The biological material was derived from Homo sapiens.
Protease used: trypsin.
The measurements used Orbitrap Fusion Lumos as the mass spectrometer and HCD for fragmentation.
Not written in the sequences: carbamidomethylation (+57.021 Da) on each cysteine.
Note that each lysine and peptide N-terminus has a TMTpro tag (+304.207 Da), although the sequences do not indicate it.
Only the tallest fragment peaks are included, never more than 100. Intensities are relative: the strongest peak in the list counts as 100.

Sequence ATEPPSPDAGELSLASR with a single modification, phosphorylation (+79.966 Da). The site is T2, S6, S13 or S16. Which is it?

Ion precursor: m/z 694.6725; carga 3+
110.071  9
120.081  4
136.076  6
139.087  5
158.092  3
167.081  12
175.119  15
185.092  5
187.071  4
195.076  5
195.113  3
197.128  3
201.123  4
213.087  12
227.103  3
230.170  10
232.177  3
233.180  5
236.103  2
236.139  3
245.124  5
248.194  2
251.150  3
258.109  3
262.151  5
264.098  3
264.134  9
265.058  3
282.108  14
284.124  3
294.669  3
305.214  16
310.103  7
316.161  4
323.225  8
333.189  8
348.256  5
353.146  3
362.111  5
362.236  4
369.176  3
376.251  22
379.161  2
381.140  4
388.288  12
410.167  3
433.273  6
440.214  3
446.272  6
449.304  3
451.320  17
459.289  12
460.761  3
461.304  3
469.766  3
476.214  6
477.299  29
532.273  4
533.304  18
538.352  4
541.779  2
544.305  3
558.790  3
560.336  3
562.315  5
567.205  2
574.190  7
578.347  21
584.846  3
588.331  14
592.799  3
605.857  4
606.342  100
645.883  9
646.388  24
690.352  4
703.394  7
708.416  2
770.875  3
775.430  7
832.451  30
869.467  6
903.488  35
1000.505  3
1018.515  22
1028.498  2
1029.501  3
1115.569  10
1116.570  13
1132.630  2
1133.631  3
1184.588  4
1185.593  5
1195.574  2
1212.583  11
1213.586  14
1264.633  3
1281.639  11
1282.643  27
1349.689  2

Checked against b2 at 477.299, b3 at 606.342 and b4 at 703.394: S6 fits, no fit for T2. Supporting ion data: y6 at 646.388, y8 at 832.451 and y9 at 903.488. Fit: S6, not S13. Supporting ion data: y6 at 646.388, y8 at 832.451 and y9 at 903.488. Fit: S6, not S16. The location is S6: ATEPPS(+79.97)PDAGELSLASR.

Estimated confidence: 0.99
Fragment matches: 158.092 y1-NH3 | 175.119 y1 | 185.092 int. PD-CO | 187.071 int. DA | 195.113 int. PP | 201.123 int. LS | 213.087 int. PD | 227.103 int. EP | 245.124 y2-NH3 | 258.109 int. AGE | 262.151 y2 | 265.058 int. PS(+79.97) | 284.124 int. PDA | 305.214 intact tag | 316.161 y3-NH3 | 333.189 y3 | 348.256 a1 | 362.111 int. PPS(+79.97) | 376.251 b1 | 446.272 y4 | 449.304 a2 | 459.289 b2-H2O | 477.299 b2 | 533.304 y5 | 574.190 int. PPS(+79.97)PD | 578.347 a3 | 588.331 b3-H2O | 592.799 y12-H3PO4 2+ | 606.342 b3 | 646.388 y6 | 703.394 b4 | 775.430 y7 | 832.451 y8 | 869.467 b6-H3PO4 | 903.488 y9 | 1000.505 y10-H2O | 1018.515 y10 | 1115.569 y11 | 1116.570 y11 isotope | 1184.588 y12-H3PO4 | 1281.639 y13-H3PO4